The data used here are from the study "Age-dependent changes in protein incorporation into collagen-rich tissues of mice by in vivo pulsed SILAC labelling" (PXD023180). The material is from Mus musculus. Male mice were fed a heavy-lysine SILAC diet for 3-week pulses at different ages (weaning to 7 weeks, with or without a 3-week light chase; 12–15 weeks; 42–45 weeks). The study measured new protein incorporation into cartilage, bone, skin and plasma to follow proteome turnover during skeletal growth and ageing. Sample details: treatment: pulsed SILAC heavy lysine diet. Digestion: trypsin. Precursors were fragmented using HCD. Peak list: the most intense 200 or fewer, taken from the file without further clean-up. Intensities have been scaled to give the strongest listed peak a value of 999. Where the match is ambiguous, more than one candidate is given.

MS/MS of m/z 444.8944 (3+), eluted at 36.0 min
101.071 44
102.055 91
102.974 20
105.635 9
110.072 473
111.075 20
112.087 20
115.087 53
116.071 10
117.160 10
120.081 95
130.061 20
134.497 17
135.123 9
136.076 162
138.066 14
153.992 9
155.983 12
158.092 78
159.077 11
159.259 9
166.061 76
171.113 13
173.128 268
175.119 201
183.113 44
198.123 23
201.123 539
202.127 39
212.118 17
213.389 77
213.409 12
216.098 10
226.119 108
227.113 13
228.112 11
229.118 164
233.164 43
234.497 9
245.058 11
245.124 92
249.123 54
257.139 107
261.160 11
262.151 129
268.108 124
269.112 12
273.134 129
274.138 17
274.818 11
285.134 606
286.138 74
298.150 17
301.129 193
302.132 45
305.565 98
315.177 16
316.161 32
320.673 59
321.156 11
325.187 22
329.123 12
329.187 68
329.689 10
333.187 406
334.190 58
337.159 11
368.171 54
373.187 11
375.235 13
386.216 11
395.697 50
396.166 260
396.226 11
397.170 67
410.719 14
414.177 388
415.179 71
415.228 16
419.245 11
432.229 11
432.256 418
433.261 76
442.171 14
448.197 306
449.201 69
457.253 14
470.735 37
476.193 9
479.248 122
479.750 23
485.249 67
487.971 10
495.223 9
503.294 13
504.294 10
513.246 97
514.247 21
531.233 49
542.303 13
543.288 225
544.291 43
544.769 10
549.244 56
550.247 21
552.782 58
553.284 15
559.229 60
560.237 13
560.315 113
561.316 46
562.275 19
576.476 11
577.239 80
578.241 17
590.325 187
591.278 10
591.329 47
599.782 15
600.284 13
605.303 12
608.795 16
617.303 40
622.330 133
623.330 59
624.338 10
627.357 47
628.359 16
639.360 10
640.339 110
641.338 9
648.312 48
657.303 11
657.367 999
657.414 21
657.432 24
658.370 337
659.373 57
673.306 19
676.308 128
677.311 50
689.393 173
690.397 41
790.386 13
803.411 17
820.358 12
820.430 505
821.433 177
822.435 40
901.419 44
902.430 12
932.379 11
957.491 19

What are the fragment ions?
657.367 (y6), 285.134 (int. FH), 201.123 (a2), 820.430 (y7), 110.072 (Imm-H), 432.256 (y4), 333.187 (y3), 414.177 (int. EFH), 658.370 (y6 13C), 448.197 (int. FHY), 396.166 (int. EFH-H2O), 543.288 (y5-NH3), 175.119 (y1), 301.129 (int. HY), 821.433 (y7 13C), 229.118 (b2), 136.076 (Imm-Y), 262.151 (y2), 273.134 (int. HY-CO), 676.308 (b5), 479.248 (y8^2), 560.315 (y5), 640.339 (y6-NH3), 226.119 (int. PQ), 257.139 (int. FH-CO), 513.246 (b4), 120.081 (Imm-F), 245.124 (y2-NH3), 102.055 (Imm-E), 577.239 (int. EFHY), 158.092 (y1-NH3), 433.261 (y4 13C), 286.138 (int. FH 13C), 415.179 (int. EFH 13C), 449.201 (int. FHY 13C), 329.187 (y6^2), 397.170 (int. EFH-H2O 13C), 485.249 (a4), 320.673 (y6-NH3^2), 552.782 (y9^2), 334.190 (y3 13C), 659.373 (y6 13C2), 677.311 (b5 13C), 648.312 (a5), 561.316 (y5 13C), 302.132 (int. HY 13C), 901.419 (b7), 101.071 (Imm-Q), 544.291 (y5-NH3 13C), 617.303 (y10^2), 822.435 (y7 13C2), 202.127 (a2 13C), 470.735 (y8-NH3^2), 316.161 (y3-NH3), 198.123 (int. PQ-CO), 479.750 (y8^2 13C), 325.187 (int. PQV), 514.247 (b4 13C), 111.075 (Imm-H 13C), 112.087 (Imm-R-NH3), 957.491 (y8), 803.411 (y7-NH3), 274.138 (int. HY-CO 13C), 578.241 (int. EFHY 13C), 315.177 (y3-H2O), 415.228 (y4-NH3), 608.795 (y10-NH3^2), 553.284 (y9^2 13C), 410.719 (y7^2), 171.113 (int. VA), 542.303 (y5-H2O), 902.430 (b7 13C), 159.077 (int. AS), 396.226 (int. PQVA), 329.689 (y6^2 13C), 639.360 (y6-H2O), 641.338 (y6-NH3 13C)

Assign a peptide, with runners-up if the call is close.
VEFHYPQVASR
Conf.: high
Also possible: none close